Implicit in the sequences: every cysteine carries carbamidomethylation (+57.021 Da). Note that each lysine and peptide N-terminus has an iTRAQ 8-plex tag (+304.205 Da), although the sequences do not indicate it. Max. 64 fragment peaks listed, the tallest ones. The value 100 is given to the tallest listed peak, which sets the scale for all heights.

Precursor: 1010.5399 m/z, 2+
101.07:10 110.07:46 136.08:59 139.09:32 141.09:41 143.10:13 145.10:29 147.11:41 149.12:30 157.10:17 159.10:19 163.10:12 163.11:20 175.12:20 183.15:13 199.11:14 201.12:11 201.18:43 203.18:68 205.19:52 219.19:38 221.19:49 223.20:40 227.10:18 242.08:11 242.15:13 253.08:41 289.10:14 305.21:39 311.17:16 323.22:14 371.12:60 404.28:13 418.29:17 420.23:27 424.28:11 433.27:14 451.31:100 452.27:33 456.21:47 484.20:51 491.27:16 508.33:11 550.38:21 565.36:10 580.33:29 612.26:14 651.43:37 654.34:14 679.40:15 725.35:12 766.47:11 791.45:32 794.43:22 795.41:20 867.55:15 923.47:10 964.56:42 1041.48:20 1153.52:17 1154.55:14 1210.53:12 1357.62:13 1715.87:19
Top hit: FQVDEN(deam)DGFLVK [90%]
Formula: C78[13C]14H142N20[15N]2O28 | Theoretical neutral mass: 2019.0774 Da | Precursor mass error: -6.0 ppm | Bonds covered: 9 of 11 | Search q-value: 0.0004 | Protein match: Xanthine dehydrogenase (C7M84_013571, A0A3R7NW33) | Protein positions: 434-445 | Species: Penaeus vannamei
Peaks accounted for:
101.07 10 immonium Q
110.07 46 ?
136.08 59 ?
139.09 32 ?
141.09 41 ?
143.10 13 ?
145.10 29 ?
147.11 41 ?
149.12 30 ?
157.10 17 ?
159.10 19 ?
163.10 12 ?
163.11 20 ?
175.12 20 ?
183.15 13 ?
199.11 14 ?
201.12 11 ?
201.18 43 ?
203.18 68 ?
205.19 52 ?
219.19 38 ?
221.19 49 ?
223.20 40 ?
227.10 18 ?
242.08 11 ?
242.15 13 ?
253.08 41 ?
289.10 14 ?
305.21 39 ?
311.17 16 ?
323.22 14 ?
371.12 60 ?
404.28 13 ?
418.29 17 ?
420.23 27 ?
424.28 11 a1
433.27 14 ?
451.31 100 y1
452.27 33 ?
456.21 47 ?
484.20 51 ?
491.27 16 ?
508.33 11 ?
550.38 21 y2
565.36 10 ?
580.33 29 b2
612.26 14 ?
651.43 37 ?
654.34 14 ?
679.40 15 b3
725.35 12 ?
766.47 11 ?
791.45 32 ?
794.43 22 b4
795.41 20 ?
867.55 15 y5
923.47 10 b5
964.56 42 y6-H2O
1041.48 20 ?
1153.52 17 b7
1154.55 14 ?
1210.53 12 b8
1357.62 13 b9
1715.87 19 ?

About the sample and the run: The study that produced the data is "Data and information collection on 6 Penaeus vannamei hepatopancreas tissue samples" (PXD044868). Organism of origin: Penaeus vannamei. Conditions of this sample: material: hepatopancreas; treatment: white spot syndrome virus infection; time: 12 h post infection. The protease here was trypsin. Data were collected on Q Exactive HF.